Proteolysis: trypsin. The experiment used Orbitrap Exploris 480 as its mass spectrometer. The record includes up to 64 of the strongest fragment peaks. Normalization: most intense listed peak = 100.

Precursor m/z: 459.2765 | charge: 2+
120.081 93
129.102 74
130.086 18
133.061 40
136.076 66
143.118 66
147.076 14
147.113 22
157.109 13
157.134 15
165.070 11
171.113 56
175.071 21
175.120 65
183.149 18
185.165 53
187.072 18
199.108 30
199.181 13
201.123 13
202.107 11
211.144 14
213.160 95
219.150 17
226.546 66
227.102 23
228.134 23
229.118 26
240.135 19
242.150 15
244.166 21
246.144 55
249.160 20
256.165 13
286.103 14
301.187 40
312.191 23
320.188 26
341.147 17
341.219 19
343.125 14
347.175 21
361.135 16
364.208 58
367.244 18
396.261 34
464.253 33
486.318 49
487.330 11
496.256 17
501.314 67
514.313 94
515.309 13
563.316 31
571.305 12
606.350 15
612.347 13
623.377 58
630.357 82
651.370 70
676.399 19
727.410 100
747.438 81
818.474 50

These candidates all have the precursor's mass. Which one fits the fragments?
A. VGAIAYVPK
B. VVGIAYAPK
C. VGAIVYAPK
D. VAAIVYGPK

D
Matching the b and y ions to the spectrum gives 5 for A, 4 for B, 5 for C and 10 for D.

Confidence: very strong, 99%
Assignments: y1 +K = 147.11, y2 +P = 244.17, y3 +G = 301.19, y4 +Y = 464.25, y5 +V = 563.32, y6 +I = 676.40, y7 +A = 747.44, y8 +A = 818.47, b2 +VA = 171.11, b3 +A = 242.15, y1-H2O = 129.10, y1-NH3 = 130.09, a2 = 143.12, internal-AAI = 256.17, immonium Y = 136.08
Likely co-fragmented peptide: RPIFHPENLVR, charge 3, m/z 459.93; its peaks: y1 = 175.12, b3 = 367.24, y4 = 501.31, b4 = 514.31, y5 = 630.36, b5 = 651.37, y6 = 727.41